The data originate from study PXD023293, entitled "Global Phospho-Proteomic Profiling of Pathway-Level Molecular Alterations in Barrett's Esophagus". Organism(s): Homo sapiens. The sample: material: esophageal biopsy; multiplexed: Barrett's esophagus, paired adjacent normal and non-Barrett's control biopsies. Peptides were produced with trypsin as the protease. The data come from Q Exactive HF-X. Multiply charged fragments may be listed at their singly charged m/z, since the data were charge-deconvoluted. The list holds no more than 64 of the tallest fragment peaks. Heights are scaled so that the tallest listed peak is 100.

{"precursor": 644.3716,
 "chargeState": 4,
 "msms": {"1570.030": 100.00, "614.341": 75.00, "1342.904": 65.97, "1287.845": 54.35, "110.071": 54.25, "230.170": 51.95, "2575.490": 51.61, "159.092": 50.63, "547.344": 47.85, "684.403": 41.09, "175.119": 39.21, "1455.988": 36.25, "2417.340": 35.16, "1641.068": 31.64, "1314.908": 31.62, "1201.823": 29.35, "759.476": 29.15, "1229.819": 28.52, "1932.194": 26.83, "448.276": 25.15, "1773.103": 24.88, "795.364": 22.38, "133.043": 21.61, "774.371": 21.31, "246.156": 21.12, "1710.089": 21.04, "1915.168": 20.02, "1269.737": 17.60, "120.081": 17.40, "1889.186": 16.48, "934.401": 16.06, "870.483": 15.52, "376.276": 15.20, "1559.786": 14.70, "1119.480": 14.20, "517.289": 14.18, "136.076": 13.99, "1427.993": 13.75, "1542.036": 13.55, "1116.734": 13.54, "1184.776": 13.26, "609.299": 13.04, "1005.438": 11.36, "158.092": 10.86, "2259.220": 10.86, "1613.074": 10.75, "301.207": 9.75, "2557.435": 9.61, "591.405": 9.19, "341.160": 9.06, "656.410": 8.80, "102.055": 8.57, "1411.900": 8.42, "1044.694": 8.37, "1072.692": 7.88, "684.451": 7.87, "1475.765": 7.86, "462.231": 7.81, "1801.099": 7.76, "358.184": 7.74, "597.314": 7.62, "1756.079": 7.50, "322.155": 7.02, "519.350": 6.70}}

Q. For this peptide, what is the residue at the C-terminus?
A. R (arginine).

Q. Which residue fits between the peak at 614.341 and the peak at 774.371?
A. The spacing comes out at 160.030. That corresponds to cysteine (C) with carbamidomethylation, residue mass 160.031.

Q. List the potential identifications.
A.
1) [+229.1629]-K[+229.1629]GDK[+229.1629]ILLNAC[+57.0215]C[+57.0215]PGWVR [99%]

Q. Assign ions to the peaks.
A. y1 (175.119), y4 (517.289), y5 (614.341), y6 (774.371), y7 (934.401), y8 (1005.438), y9 (1119.480), b3 (759.476), b4 (1116.734), b5 (1229.819), b6 (1342.904), b7 (1455.988), b8 (1570.030), b9 (1641.068), b10 (1801.099), y1-NH3 (158.092), y5-NH3 (597.314), a5 (1201.823), a6 (1314.908), a7 (1427.993), a8 (1542.036), a9 (1613.074), a10 (1773.103), internal PGW (341.160), immonium C(cam) (133.043), immonium W (159.092), cleaved tag (230.170)

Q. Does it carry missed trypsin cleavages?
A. 2 found, after K1 and K4.

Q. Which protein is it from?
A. Carbonyl reductase [NADPH] 1 (CBR1, P16152), residues 217 to 232.

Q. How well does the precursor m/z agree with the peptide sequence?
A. Theoretical m/z = 644.3708, thus error = +1.2 ppm.